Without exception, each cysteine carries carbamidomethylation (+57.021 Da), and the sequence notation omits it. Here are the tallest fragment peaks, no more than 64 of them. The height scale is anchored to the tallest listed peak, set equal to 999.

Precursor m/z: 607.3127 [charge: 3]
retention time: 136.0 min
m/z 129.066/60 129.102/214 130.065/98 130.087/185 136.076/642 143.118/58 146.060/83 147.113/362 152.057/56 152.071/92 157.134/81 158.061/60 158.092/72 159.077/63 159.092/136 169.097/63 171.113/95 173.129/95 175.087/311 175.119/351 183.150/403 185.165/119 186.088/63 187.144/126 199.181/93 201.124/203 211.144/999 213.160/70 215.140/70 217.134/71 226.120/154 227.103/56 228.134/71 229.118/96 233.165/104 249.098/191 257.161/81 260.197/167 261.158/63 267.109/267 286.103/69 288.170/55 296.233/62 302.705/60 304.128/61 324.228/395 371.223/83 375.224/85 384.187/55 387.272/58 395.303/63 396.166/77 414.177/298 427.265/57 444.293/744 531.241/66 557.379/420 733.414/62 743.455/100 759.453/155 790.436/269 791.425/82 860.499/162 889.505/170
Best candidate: EHFPQTGYTW[+15.9949]IGLVR, high, 90%
Theoretical neutral mass: 1818.9053 Da | Mass error: +6.0 ppm | Explained intensity: 37% | Protein: C-type lectin domain-containing protein (clec-266, H2KZ07) | Location: 143-157 | Observed mass: 1818.916 Da
Peak identities:
m/z 129.066/60(?) 129.102/214(?) 130.065/98(?) 130.087/185(?) 136.076/642(Imm-Y) 143.118/58(?) 146.060/83(?) 147.113/362(?) 152.057/56(?) 152.071/92(?) 157.134/81(?) 158.061/60(?) 158.092/72(y1-NH3) 159.077/63(?) 159.092/136(Imm-W) 169.097/63(?) 171.113/95(?) 173.129/95(?) 175.087/311(?) 175.119/351(y1) 183.150/403(?) 185.165/119(?) 186.088/63(?) 187.144/126(?) 199.181/93(?) 201.124/203(?) 211.144/999(?) 213.160/70(?) 215.140/70(?) 217.134/71(?) 226.120/154(?) 227.103/56(?) 228.134/71(?) 229.118/96(?) 233.165/104(?) 249.098/191(b2-H2O) 257.161/81(y2-NH3) 260.197/167(?) 261.158/63(?) 267.109/267(b2) 286.103/69(?) 288.170/55(?) 296.233/62(?) 302.705/60(?) 304.128/61(?) 324.228/395(?) 371.223/83(?) 375.224/85(?) 384.187/55(PQTG internal) 387.272/58(y3) 395.303/63(?) 396.166/77(b3-H2O) 414.177/298(b3) 427.265/57(y4-NH3) 444.293/744(y4) 531.241/66(b9^2+) 557.379/420(y5) 733.414/62(?) 743.455/100(?) 759.453/155(y6) 790.436/269(?) 791.425/82(?) 860.499/162(y7) 889.505/170(?)

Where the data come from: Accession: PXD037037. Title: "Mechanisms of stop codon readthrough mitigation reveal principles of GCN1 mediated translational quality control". The study's record names Caenorhabditis elegans and Homo sapiens. Protease: trypsin. Mass spectrometer: Q Exactive HF. Fragmentation method: HCD.